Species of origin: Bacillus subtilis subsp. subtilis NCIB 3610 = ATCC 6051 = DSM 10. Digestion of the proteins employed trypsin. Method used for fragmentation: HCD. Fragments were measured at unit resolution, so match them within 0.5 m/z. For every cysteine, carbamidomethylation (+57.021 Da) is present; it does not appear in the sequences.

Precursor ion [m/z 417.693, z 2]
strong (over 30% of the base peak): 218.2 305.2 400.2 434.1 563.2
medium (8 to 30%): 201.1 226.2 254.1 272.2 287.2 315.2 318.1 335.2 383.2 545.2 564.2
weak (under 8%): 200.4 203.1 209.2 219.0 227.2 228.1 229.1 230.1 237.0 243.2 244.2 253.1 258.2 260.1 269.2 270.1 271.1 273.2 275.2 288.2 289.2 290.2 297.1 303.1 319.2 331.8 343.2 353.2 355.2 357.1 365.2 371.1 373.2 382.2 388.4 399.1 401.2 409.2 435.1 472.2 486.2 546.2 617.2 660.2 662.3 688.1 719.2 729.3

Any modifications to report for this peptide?
Negative.

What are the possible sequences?
DGVEVCR (prob. 99%)

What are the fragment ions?
a3 at 244.2, b3-H2O at 254.1, b3 at 272.2, y2-NH3 at 318.1, y2 at 335.2, b4-H2O at 383.2, y3 at 434.1, y3 M+1 at 435.1, y4-H2O at 545.2, y4 at 563.2, y4 M+1 at 564.2, y5 at 662.3

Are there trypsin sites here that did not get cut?
No site was missed.